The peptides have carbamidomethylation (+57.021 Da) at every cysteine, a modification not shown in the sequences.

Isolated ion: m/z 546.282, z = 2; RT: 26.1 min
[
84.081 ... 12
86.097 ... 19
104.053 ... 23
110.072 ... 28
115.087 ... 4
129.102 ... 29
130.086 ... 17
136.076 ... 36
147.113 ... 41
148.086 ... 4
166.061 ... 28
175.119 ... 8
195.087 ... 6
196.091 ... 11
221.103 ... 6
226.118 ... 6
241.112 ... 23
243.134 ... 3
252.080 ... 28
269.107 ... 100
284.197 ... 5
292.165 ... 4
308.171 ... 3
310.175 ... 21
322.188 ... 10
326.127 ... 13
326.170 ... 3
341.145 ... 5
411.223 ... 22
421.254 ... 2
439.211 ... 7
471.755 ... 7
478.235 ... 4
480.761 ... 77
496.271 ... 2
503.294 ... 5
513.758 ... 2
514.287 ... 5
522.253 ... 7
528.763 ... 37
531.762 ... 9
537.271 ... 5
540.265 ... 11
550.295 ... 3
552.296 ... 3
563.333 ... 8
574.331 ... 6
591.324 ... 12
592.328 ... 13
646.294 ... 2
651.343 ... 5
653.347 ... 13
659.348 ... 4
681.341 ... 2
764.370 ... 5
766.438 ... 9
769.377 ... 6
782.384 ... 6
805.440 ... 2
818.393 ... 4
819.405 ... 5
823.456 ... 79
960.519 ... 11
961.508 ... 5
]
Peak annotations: y1 +K (147.113), y2 +Y (310.175), y3 +T (411.223), y4 +E (540.265), y5 +I (653.347), y6 +L (766.438), y7 +G (823.456), y8 +H (960.519), y8 2+ (480.761), b2 +MH (269.107), b3 +G (326.127), b4 +L (439.211), b5 +I (552.296), b6 +E (681.341), b7 +T (782.384), y1-H2O (129.102), y1-NH3 (130.086), y2-H2O (292.165), y4-H2O (522.253), y7-H2O (805.440), y8-H2O 2+ (471.755), b7-H2O (764.370), a2 (241.112), precursor-H2O 2+ (537.271), int. HG (195.087), int. IE (243.134), int. GLI (284.197), int. HGL (308.171), int. HGLI (421.254), imm(K-NH3) (84.081), imm(L/I) (86.097), imm(M) (104.053), imm(H) (110.072), imm(Y) (136.076)
Sequences that fit:
#1 MHGLIETYK: 0.99
Modified residues: none | Molecular formula: C49H78N12O14S | Bonds covered: 8 of 8 | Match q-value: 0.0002 | Precursor neutral mass: 1090.549 Da | Residues whose order the peaks leave open: none

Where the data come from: Protease: trypsin. The measurements were made on Q Exactive HF.